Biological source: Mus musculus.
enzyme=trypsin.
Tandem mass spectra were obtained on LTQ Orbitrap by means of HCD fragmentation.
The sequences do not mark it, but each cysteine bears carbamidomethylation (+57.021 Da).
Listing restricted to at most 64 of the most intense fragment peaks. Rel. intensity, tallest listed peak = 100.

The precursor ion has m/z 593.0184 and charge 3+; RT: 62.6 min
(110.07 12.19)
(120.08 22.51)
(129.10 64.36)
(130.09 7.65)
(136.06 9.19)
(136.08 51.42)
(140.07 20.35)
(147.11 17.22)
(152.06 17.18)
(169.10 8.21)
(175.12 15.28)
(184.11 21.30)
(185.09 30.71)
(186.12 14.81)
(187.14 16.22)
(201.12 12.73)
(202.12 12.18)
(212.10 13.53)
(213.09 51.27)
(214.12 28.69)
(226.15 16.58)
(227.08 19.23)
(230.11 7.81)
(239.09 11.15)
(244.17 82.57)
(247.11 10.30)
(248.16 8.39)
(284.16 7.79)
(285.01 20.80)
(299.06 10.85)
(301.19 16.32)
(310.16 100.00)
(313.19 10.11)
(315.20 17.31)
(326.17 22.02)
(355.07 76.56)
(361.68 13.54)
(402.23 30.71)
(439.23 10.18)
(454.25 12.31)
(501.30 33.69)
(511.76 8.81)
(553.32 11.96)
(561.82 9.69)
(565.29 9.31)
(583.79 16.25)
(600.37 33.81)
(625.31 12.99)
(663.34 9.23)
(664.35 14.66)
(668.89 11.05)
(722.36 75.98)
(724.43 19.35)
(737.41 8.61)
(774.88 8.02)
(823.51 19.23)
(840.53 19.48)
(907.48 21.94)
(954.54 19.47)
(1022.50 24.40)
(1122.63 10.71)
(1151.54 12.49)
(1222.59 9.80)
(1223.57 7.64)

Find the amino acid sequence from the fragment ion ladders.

Precursor m/z 593.0184, charge 3+, neutral mass 1776.033 Da.

y ions, from the C-terminus, starting at water plus a proton (19.018):
y1 147.11: +128.09 = K
y2 244.17: +97.06 = P
y3 315.20: +71.03 = A
y4 402.23: +87.03 = S
y5 501.30: +99.07 = V
y6 600.37: +99.07 = V
y7 954.54: +354.17 = K(+226.08)
Between the last y ion and the whole peptide (MH+): 822.50 = residues left unassigned

Reading from the N-terminal end, the b series starts at a proton (1.007):
b2 214.12: +213.11 = tentatively G + R, or N + V, order unknown
b3 313.19: +99.07 = V
b ion 724.43: +411.24 = residues left unassigned
b ion 823.51: +99.08 = V

These singly charged ions give only part of the sequence: [gap 213.11]V[gap 411.24]VK[Biotin]VVSAPK.

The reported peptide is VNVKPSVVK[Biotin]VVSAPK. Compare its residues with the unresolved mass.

VN accounts for the 213.11 gap (calc. 213.111).
KPSV accounts for the 411.24 gap (calc. 411.248).
Total: 1776.033 Da calculated, 1776.033 Da from the precursor.

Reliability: probable, 90%
Peak annotations: 244.17 -> y2, 129.10 -> y1-H2O, 600.37 -> y6, 501.30 -> y5, 402.23 -> y4, 214.12 -> b2, 954.54 -> y7, 724.43 -> b7, 823.51 -> b8, 315.20 -> y3, 147.11 -> y1, 226.15 -> y2-H2O, 186.12 -> a2, 553.32 -> internal-VVK[Biotin], 313.19 -> b3, 284.16 -> internal-PSV, 130.09 -> y1-NH3